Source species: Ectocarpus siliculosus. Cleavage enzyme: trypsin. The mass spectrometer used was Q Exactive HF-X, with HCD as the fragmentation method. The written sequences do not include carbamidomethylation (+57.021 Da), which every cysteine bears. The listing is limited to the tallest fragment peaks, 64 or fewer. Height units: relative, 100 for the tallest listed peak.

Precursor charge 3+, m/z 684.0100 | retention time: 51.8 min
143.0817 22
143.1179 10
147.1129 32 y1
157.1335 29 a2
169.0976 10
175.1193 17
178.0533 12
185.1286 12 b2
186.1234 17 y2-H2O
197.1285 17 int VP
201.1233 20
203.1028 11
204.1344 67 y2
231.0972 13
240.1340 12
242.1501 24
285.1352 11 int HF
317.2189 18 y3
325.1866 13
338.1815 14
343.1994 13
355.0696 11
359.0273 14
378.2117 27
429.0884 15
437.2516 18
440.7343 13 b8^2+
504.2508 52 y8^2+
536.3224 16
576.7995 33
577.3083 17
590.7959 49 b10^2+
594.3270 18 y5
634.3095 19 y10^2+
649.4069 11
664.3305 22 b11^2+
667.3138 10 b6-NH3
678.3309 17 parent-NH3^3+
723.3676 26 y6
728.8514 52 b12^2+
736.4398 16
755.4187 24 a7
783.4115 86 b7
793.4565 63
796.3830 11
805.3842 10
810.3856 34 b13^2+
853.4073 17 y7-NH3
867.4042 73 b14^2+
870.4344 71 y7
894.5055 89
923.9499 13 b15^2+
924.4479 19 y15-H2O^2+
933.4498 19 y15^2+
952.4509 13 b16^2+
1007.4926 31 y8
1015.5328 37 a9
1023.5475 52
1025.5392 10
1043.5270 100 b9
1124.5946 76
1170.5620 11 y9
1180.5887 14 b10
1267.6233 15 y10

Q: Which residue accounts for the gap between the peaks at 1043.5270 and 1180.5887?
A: Measured gap 137.0617 versus residue mass 137.0589: a match to histidine (H).

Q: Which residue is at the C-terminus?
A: Lysine (K).

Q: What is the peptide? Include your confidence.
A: ALNDRNVPYHFEYNLGK 0.99
Likely co-fragmented peptide: AAVTETGSLVVYR (2+), giving 143.08 = b2, 175.12 = y1, 242.15 = b3, 338.18 = y2, 343.20 = b4, 437.25 = y3, 536.32 = y4, 649.41 = y5, 736.44 = y6, 793.46 = y7, 894.51 = y8, 1023.55 = y9, 1124.59 = y10